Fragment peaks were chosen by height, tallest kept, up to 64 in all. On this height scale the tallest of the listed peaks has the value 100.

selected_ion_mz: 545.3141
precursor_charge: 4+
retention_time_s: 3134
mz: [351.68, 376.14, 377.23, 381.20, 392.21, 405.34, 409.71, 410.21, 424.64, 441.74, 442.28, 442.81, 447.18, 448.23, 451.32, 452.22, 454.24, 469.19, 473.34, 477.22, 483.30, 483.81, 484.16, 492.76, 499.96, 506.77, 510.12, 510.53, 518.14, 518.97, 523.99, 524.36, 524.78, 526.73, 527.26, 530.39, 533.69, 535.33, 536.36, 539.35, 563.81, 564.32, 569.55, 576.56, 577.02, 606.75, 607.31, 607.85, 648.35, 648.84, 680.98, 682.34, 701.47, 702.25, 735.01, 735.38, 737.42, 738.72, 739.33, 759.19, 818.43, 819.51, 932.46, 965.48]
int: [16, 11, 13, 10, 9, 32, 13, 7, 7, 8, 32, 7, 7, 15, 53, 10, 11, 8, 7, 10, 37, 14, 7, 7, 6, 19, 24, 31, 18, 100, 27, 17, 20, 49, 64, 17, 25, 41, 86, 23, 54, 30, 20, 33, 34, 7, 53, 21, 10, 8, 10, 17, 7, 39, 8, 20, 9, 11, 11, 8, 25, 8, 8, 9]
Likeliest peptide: [TMTpro]-NVNEGFSGGEK[TMTpro]K[TMTpro]
Conf.: firm, 99%
Modifications: a TMTpro tag on the N-terminus, a TMTpro tag on K11 and a TMTpro tag on K12
Theoretical neutral mass: 2177.2262 Da
Intensity explained: 32%
Neutral mass: 2177.227 Da
Order not fixed by the main ion series: N1-E4, G9-E10
Annotation: b7++ (527.26), y5++ (563.81), y6++ (607.31), y1+ (451.32), y4++ (535.33), b6++ (483.30), y2++ (442.28), y6+++ (405.34), b5+ (818.43), y7++ (680.98), y1+ isotope (452.22), b10++ (648.35), b6+ (965.48), b5+ isotope (819.51), y8+++ (473.34)

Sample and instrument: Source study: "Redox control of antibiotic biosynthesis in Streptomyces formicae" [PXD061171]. Source species: Streptomyces formicae. Recorded for this sample: material: whole-cell biomass; medium: SFM agar; time: 5 days growth. Proteins were digested with trypsin. Data were collected with CID fragmentation on Orbitrap Eclipse. The fragment scans are low resolution (about ±0.5 m/z).